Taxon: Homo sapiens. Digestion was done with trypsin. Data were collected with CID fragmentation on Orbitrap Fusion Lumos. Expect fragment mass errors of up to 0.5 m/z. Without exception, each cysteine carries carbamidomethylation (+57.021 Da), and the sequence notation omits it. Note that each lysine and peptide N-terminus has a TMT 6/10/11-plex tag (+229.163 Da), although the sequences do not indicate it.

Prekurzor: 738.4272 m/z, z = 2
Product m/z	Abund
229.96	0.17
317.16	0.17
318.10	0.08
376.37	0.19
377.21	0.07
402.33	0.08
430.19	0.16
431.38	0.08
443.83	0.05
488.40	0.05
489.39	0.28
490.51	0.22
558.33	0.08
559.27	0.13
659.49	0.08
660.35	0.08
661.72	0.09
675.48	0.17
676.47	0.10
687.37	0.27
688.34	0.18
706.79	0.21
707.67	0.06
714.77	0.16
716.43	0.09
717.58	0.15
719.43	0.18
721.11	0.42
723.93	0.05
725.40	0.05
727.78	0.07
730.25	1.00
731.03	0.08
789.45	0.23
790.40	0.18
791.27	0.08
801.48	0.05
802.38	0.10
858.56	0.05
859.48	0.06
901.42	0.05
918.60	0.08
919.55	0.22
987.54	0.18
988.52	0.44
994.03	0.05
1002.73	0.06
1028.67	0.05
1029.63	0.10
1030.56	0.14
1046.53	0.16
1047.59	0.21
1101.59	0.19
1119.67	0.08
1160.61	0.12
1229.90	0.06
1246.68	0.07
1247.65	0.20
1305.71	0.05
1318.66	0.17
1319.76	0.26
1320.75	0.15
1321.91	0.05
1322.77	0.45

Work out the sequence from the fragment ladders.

At charge 2+, a precursor m/z of 738.4272 gives a neutral mass of 1474.840 Da.

Series: y; read from: C-terminus; start: water plus a proton (19.018):
y1 376.37: +357.35 = K(+229.16)
y2 489.39: +113.02 = L/I
y? 675.48: +186.09 = maybe W, or A + D, or E + G, or S + V; order not shown
y? 789.45: +113.97 = N
y? 918.60: +129.15 = E
y? 1046.53: +127.93 = Q
From the last y ion to the intact peptide (MH+): 429.32 = maybe A + E, or L/I + S, or T + V, after taking off the terminal +229.16; order not shown

b series, reading in from the N-terminus, initial value a proton (1.007):
b1 317.16: +316.15 = S with the terminal +229.16
b2 430.19: +113.03 = L/I
b3 558.33: +128.14 = Q
b4 687.37: +129.04 = E
b5 801.48: +114.11 = N
b6 858.56: +57.08 = G
b7 987.54: +128.98 = E
Last b ion to whole peptide (MH+, less water): 470.30 = maybe K(+229.16) + L/I; order not shown

So the match is SIQENGELK, and its mass works out to 1474.840 Da. Note that the steps do not separate L from I.

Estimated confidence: 99%
Peak assignments: [(317.16, "b1"), (376.37, "y1"), (377.21, "y1 13C"), (402.33, "a2"), (430.19, "b2"), (489.39, "y2"), (558.33, "b3"), (659.49, "a4"), (675.48, "y4"), (687.37, "b4"), (730.25, "prec-NH3++"), (789.45, "y5"), (801.48, "b5"), (858.56, "b6"), (901.42, "y6-NH3"), (918.60, "y6"), (987.54, "b7"), (1028.67, "y7-H2O"), (1029.63, "y7-NH3"), (1046.53, "y7")]